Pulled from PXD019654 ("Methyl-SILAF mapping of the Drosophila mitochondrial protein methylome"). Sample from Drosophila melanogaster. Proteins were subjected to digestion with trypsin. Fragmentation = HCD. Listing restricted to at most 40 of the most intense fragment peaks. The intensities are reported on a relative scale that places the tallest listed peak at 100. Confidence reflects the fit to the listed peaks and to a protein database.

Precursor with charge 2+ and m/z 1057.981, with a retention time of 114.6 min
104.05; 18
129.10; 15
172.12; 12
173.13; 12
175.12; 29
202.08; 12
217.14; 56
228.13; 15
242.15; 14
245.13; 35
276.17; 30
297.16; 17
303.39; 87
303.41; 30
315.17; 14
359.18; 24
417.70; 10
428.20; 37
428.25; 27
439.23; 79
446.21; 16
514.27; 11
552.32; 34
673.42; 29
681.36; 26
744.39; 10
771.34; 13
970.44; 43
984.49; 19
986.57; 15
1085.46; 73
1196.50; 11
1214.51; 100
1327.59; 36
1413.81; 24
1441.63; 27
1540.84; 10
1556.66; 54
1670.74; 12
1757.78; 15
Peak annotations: y1 +R = 175.12, y2 +T = 276.17, y3 +Y = 439.23, y4 +I = 552.32, y5 +E = 681.36, y7 +C(cam)E = 970.44, y8 +D = 1085.46, y9 +E = 1214.51, y10 +L = 1327.59, y11 +N = 1441.63, y12 +D = 1556.66, b2 +ML = 245.13, b3 +N = 359.18, b4 +S = 446.21, y9-18 = 1196.50, b4-18 = 428.20, b7-17 = 771.34, a2 = 217.14, NS internal = 202.08, LN internal = 228.13, LNS-18 internal = 297.16, LNS internal = 315.17, LNSL internal = 428.25, imm M = 104.05
Sequence: MLNSLDNLEDC(cam)EEIYTR (confident)
Modifications: carbamidomethylation on C11
Chemical formula: C87H139N23O34S2
Calculated mass: 2113.9296 Da
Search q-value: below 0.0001
Taxon: Drosophila melanogaster
Measured neutral mass: 2113.947 Da